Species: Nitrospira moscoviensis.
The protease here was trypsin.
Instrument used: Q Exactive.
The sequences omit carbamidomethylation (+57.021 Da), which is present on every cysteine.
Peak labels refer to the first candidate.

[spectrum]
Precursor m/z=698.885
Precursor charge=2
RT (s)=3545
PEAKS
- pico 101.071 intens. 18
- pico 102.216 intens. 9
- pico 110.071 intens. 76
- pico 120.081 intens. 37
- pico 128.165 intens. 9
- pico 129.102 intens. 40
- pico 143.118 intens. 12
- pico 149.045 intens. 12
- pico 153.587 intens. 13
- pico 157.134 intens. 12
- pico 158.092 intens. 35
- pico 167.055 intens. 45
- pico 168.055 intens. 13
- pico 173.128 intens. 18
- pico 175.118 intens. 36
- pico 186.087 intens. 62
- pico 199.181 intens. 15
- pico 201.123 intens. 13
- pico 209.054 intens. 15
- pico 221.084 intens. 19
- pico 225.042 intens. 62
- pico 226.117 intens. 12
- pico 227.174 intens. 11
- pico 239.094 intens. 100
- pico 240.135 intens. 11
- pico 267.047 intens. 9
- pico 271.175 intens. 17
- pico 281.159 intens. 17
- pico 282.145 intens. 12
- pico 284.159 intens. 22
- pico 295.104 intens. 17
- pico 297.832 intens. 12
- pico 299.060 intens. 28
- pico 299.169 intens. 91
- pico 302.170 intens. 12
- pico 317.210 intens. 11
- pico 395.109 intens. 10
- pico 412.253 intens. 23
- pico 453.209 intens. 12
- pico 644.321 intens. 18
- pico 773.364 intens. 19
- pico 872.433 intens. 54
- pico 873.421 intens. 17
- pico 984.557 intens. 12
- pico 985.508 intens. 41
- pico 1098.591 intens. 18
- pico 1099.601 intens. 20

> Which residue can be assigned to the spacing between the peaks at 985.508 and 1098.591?
Delta = 113.083; match: leucine or isoleucine (L/I) (residue mass 113.084).

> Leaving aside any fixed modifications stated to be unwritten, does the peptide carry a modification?
No.

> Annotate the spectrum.
110.07 H immonium, 120.08 F immonium, 158.09 a2, 175.12 y1, 186.09 b2, 199.18 internal IL-CO, 227.17 internal IL, 271.18 a3, 281.16 b3-H2O, 282.15 b3-NH3, 299.17 b3, 412.25 b4, 644.32 y5, 773.36 y6, 872.43 y7, 985.51 y8, 1098.59 y9, 1099.60 y9 isotope

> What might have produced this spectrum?
* NAILIVEFANHR (99%)

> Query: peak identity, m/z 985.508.
The m/z 985.508 peak is y8, meaning the last 8 residues (IVEFANHR), charge 1+.

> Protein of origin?
Multidrug efflux system protein (NITMOv2_0025, A0A0K2G6J6), residues 960 to 971.

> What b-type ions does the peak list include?
b2, b3 and b4.

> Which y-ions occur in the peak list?
y1, y5, y6, y7, y8 and y9.